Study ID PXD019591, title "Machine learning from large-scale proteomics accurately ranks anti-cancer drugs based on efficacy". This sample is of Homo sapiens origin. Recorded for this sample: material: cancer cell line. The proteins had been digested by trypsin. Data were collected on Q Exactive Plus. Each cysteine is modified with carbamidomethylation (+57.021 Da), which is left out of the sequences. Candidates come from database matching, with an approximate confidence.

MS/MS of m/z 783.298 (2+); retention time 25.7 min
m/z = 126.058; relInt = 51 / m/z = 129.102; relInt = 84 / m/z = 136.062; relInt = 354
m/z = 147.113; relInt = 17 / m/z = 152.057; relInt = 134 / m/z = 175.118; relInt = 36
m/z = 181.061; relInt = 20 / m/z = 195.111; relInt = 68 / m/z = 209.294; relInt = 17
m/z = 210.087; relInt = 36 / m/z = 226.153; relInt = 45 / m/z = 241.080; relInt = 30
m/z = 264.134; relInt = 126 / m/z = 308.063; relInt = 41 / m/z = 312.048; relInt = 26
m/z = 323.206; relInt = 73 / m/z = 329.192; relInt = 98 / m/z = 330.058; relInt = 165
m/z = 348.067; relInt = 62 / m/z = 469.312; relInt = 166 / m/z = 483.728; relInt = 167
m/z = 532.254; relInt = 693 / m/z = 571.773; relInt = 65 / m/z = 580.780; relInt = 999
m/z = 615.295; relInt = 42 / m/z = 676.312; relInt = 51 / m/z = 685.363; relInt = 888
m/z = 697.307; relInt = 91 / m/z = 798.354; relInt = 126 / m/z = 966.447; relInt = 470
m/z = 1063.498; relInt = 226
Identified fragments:
175.118 → y1 +R
697.307 → y7
798.354 → y8 +T
966.447 → y10 +PA
483.728 → y10(2+)
1063.498 → y11 +P
532.254 → y11(2+)
580.780 → y12(2+) +P
571.773 → y12-H2O(2+)
615.295 → y13-H3PO4(2+)
308.063 → b3-H3PO4
195.111 → int. PP
Interpretation: S(ph)AS(ph)PPPATSSSSSSR [confident, 99%]
Bonds covered: 6 of 14; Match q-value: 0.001; Precursor neutral mass: 1564.581 Da